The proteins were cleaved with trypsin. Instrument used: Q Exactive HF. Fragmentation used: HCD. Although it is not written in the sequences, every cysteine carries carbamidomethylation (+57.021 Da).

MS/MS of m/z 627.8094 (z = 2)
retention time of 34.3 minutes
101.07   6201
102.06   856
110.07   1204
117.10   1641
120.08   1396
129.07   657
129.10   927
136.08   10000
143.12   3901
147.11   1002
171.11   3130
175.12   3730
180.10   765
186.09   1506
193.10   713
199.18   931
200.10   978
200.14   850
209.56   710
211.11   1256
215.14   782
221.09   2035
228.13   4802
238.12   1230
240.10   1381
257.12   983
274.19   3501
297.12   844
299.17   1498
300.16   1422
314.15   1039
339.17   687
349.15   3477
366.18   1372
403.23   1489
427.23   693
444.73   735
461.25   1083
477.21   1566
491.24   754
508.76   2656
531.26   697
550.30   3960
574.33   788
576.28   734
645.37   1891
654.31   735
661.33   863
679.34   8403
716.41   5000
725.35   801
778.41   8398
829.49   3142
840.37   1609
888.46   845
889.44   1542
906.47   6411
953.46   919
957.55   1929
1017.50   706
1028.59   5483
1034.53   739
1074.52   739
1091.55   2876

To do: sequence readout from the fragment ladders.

Precursor m/z 627.8094 at 2+ works out to 1253.604 Da neutral mass.

y series, C-terminal residue first, counted from water plus a proton (19.018):
y1 175.12: +156.10 = R
y2 274.19: +99.07 = V
y3 403.23: +129.04 = E
y4 550.30: +147.07 = F
y5 679.34: +129.04 = E
y6 778.41: +99.07 = V
y7 906.47: +128.06 = Q
y8 1034.53: +128.06 = Q
y9 1091.55: +57.02 = G
Difference between MH+ and the last y ion: 163.06 = Y

b series, read from the N-terminus, starting from a proton (1.007):
b2 221.09: +220.08 = a gap that may be G + Y (this step gives no order)
b3 349.15: +128.06 = Q
b4 477.21: +128.06 = Q
b5 576.28: +99.07 = V

Result: YGQQVEFEVR, 1253.604 Da (calculated).

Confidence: 0.99
Assigned peaks: 175.12 y1, 274.19 y2, 403.23 y3, 550.30 y4, 679.34 y5, 778.41 y6, 906.47 y7, 1034.53 y8, 1091.55 y9, 221.09 b2, 349.15 b3, 477.21 b4, 576.28 b5, 661.33 y5-H2O, 888.46 y7-H2O, 889.44 y7-NH3, 444.73 y7-H2O^2, 1017.50 y8-NH3, 508.76 y8-H2O^2, 1074.52 y9-NH3, 193.10 a2, 186.09 int. GQ, 200.14 int. QV-CO, 228.13 int. QV, 257.12 int. QQ, 314.15 int. GQQ, 101.07 imm. Q, 102.06 imm. E, 120.08 imm. F, 136.08 imm. Y